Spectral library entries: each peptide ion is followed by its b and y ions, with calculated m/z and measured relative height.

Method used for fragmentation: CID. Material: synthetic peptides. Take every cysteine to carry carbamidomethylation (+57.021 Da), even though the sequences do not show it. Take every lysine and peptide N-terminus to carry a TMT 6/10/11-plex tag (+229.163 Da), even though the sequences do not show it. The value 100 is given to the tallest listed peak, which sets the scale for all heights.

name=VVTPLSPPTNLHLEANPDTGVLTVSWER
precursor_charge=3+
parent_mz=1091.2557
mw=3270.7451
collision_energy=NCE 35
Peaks
'329.239','3' (b1) / '428.307','4' (b2) / '490.241','2' (y3) / '495.274','1' (y8^2) / '523.785','4' (y9^2) / '529.355','16' (b3) /
'577.273','12' (y4) / '626.407','1' (b4) / '676.341','5' (y5) / '739.492','11' (b5) / '743.435','33' (b12^2) / '777.389','11' (y6) /
'799.977','28' (b13^2) / '826.524','35' (b6) / '864.498','43' (b14^2) / '890.473','12' (y7) / '893.952','1' (y16^2) / '900.017','37' (b15^2) /
'957.038','100' (b16^2) / '962.482','10' (y17^2) / '989.541','3' (y8) / '1005.565','4' (b17^2) / '1019.024','4' (y18^2) / '1020.629','2' (b8) /
'1046.563','9' (y9) / '1063.078','18' (b18^2) / '1076.045','6' (y19^2) / '1121.677','2' (b9) / '1126.569','1' (y20^2) / '1142.113','3' (b20^2) /
'1147.611','27' (y10) / '1175.095','3' (y21^2) / '1191.647','14' (b21^2) / '1223.622','24' (y22^2) / '1235.720','6' (b10) / '1248.189','19' (b22^2) /
'1262.638','5' (y11) / '1267.138','5' (y23^2) / '1298.713','6' (b23^2) / '1348.247','5' (b24^2) / '1348.804','24' (b11) / '1359.690','69' (y12) /
'1372.206','18' (y25^2) / '1391.763','6' (b25^2) / '1422.730','9' (y26^2) / '1472.264','10' (y27^2) / '1473.733','25' (y13) / '1484.803','2' (b26^2) /
'1485.863','3' (b12) / '1544.770','20' (y14) / '1549.324','7' (b27^2) / '1598.947','1' (b13) / '1673.813','17' (y15) / '1786.897','10' (y16) /
'1923.956','3' (y17)
END

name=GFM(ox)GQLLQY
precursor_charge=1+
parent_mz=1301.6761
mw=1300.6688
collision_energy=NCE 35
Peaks
'434.260','5' (b2) / '581.295','5' (b3) / '638.317','2' (b4) / '766.376','22' (b5) / '868.423','1' (y7) / '879.460','42' (b6) /
'992.544','70' (b7) / '1015.492','1' (y8) / '1120.602','100' (b8)
END

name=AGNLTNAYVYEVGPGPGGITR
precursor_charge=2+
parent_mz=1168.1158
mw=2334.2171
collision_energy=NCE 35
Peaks
'446.272','8' (y4) / '455.759','12' (y10^2) / '472.272','100' (b3) / '503.294','8' (y5) / '585.356','24' (b4) / '600.346','20' (y6) /
'601.812','12' (y12^2) / '657.368','12' (y7) / '686.403','20' (b5) / '732.878','4' (y14^2) / '754.421','40' (y8) / '768.396','40' (y15^2) /
'800.446','32' (b6) / '811.442','88' (y9) / '825.418','20' (y16^2) / '871.484','44' (b7) / '875.942','8' (y17^2) / '910.510','68' (y10) /
'932.484','20' (y18^2) / '989.505','4' (y19^2) / '1018.016','4' (y20^2) / '1034.547','44' (b8) / '1039.553','40' (y11) / '1133.615','68' (b9) /
'1202.616','48' (y12) / '1296.679','24' (b10) / '1301.685','36' (y13) / '1425.721','60' (b11) / '1464.748','36' (y14) / '1524.790','52' (b12) /
'1535.785','24' (y15) / '1581.811','24' (b13) / '1649.828','20' (y16) / '1735.885','8' (b15) / '1750.876','40' (y17) / '1863.960','12' (y18)
END

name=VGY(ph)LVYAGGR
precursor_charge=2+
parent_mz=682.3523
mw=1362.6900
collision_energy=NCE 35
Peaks
'232.140','8' (y2) / '289.162','34' (y3) / '329.239','71' (b1) / '360.199','100' (y4) / '386.260','21' (b2) / '489.726','34' (y8^2) /
'518.237','4' (y9^2) / '523.262','71' (y5) / '622.331','18' (y6) / '629.290','24' (b3) / '735.415','11' (y7) / '742.374','23' (b4) /
'841.442','74' (b5) / '978.444','18' (y8) / '1004.506','52' (b6) / '1035.466','43' (y9) / '1075.543','33' (b7) / '1132.564','7' (b8) /
'1189.586','14' (b9)
END

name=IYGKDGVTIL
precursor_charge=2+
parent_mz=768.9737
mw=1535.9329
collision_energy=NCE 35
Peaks
'343.254','5' (b1) / '506.318','3' (b2) / '518.316','100' (b5^2) / '546.826','3' (b6^2) / '596.361','13' (b7^2) / '646.884','27' (b8^2) /
'703.426','24' (b9^2) / '920.597','1' (b4) / '1031.630','4' (y8) / '1035.624','3' (b5) / '1191.714','1' (b7) / '1194.693','7' (y9)
END

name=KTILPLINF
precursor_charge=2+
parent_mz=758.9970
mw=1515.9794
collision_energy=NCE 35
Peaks
'280.129','3' (y2) / '393.213','2' (y3) / '457.826','21' (b4^2) / '506.297','9' (y4) / '562.894','74' (b6^2) / '587.428','3' (b1) /
'603.350','22' (y5) / '619.436','86' (b7^2) / '676.458','100' (b8^2) / '688.476','2' (b2) / '716.434','5' (y6) / '801.560','10' (b3) /
'914.644','51' (b4) / '1124.781','9' (b6) / '1237.865','10' (b7)
END

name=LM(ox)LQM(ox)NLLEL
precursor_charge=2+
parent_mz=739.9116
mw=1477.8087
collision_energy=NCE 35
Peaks
'261.145','19' (y2) / '343.254','6' (b1) / '374.229','25' (y3) / '490.290','12' (b2) / '601.356','25' (y5) / '603.374','19' (b3) /
'876.450','6' (y7) / '878.468','25' (b5) / '989.534','6' (y8) / '992.511','25' (b6) / '1105.595','94' (b7) / '1218.679','100' (b8)
END

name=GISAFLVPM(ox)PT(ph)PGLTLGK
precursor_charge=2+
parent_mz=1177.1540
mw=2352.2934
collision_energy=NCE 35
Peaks
'376.276','1' (y1) / '400.276','2' (b2) / '433.297','3' (y2) / '487.308','2' (b3) / '546.381','2' (y3) / '558.345','6' (b4) /
'647.429','3' (y4) / '705.413','15' (b5) / '760.513','1' (y5) / '817.534','3' (y6) / '818.497','42' (b6) / '898.485','1' (y14^2) /
'914.587','56' (y7) / '917.566','100' (b7) / '934.004','1' (y15^2) / '1014.619','1' (b8) / '1161.654','7' (b9) / '1192.654','4' (y9) /
'1339.689','12' (y10) / '1436.742','32' (y11) / '1439.721','1' (b11) / '1535.811','4' (y12) / '1536.773','2' (b12) / '1648.895','2' (y13) /
'1706.879','1' (b14)
END

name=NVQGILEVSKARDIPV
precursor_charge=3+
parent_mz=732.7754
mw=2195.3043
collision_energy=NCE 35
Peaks
'344.213','14' (b1) / '443.250','21' (y4) / '557.843','14' (y8^2) / '571.340','21' (b3) / '607.377','64' (y9^2) / '628.362','29' (b4) /
'670.388','14' (y6) / '671.898','14' (y10^2) / '741.446','36' (b5) / '763.969','21' (b10^2) / '799.488','21' (b11^2) / '813.493','21' (y13^2) /
'854.530','14' (b6) / '877.538','29' (b12^2) / '927.057','86' (y15^2) / '935.052','100' (b13^2) / '983.572','71' (b7) / '991.594','50' (b14^2) /
'1027.646','7' (y7) / '1114.678','14' (y8) / '1213.747','7' (y9)
END